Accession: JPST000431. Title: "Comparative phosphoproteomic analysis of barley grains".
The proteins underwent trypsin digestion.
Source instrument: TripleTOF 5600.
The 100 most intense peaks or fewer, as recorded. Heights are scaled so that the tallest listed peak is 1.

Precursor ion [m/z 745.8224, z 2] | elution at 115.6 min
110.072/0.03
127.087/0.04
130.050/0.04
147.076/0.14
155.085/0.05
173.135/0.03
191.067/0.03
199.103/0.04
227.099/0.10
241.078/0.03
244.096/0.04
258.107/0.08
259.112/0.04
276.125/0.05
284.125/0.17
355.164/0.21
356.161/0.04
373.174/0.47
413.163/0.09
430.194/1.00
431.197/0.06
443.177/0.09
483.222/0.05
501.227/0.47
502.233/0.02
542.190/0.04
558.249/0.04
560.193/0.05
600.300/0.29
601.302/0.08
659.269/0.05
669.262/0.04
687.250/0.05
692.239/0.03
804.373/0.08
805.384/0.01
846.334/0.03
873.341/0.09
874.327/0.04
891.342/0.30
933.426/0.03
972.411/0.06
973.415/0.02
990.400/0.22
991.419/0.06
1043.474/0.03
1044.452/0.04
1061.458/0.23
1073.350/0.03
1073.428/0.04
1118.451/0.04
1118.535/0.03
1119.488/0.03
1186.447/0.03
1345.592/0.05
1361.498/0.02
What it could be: {"AQDQDEGFVAGPEQ": "confident"}
Theoretical neutral mass: 1489.6321 Da | Precursor mass error: -1.3 ppm | Explained intensity: 79% | Cleavages seen: 8 of 13 | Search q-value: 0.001 | Neutral mass: 1489.630 Da | Stretches of unproven order: A1-Q4, G7-F8, P12-E13
Marked peaks:
y1-17: 130.050
y1: 147.076
y2-18: 258.107
internal-GPE: 284.125
y3-18: 355.164
y3: 373.174
y4-17: 413.163
y4: 430.194
y4 isotope: 431.197
b4: 443.177
y5-18: 483.222
y5: 501.227
y5 isotope: 502.233
y6: 600.300
y6 isotope: 601.302
b6: 687.250
y8: 804.373
b8-18: 873.341
b8-17: 874.327
b8: 891.342
y9: 933.426
b9-18: 972.411
b9-18 isotope: 973.415
b9: 990.400
b10: 1061.458
b11: 1118.451